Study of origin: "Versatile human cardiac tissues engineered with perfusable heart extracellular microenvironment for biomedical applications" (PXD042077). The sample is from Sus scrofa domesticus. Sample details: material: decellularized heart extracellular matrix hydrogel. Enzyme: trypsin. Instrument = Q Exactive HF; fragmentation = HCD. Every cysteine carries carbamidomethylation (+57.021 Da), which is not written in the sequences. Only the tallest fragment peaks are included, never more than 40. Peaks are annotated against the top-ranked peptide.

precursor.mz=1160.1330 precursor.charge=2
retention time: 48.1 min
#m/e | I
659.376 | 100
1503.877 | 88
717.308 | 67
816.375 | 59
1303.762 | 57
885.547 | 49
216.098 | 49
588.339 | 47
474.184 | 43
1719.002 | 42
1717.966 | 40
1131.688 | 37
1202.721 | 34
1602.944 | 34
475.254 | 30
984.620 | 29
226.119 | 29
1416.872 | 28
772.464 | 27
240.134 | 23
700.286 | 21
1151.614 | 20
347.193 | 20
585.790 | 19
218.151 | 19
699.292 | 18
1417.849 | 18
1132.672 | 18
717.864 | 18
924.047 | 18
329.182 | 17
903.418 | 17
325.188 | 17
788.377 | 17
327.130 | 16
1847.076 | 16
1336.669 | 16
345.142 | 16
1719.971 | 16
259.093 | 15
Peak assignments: 218.151 y2; 347.193 y3; 475.254 y4; 588.339 y5; 659.376 y6; 772.464 y7; 885.547 y8; 984.620 y9; 1131.688 y10; 1202.721 y11; 1303.762 y12; 1416.872 y13; 1503.877 y14; 1602.944 y15; 1717.966 y16; 216.098 b2; 345.142 b3; 474.184 b4; 717.308 b6; 816.375 b7; 903.418 b8; 717.864 b13^2+; 329.182 y3-18; 327.130 b3-18; 699.292 b6-18; 700.286 b6-17; 585.790 b11-18^2+; 788.377 a7; 1151.614 precursor-17^2+; 259.093 int. EE
Candidate: NTEEKDVSLTAFVLIALQEAK - 99%
PTMs: none | Chemical formula: C103H171N25O35 | Precursor error: +6.3 ppm | Bond coverage: 18 of 20 | Precursor neutral mass: 2318.251 Da | Order not fixed by the main ion series: N1-T2, A20-K21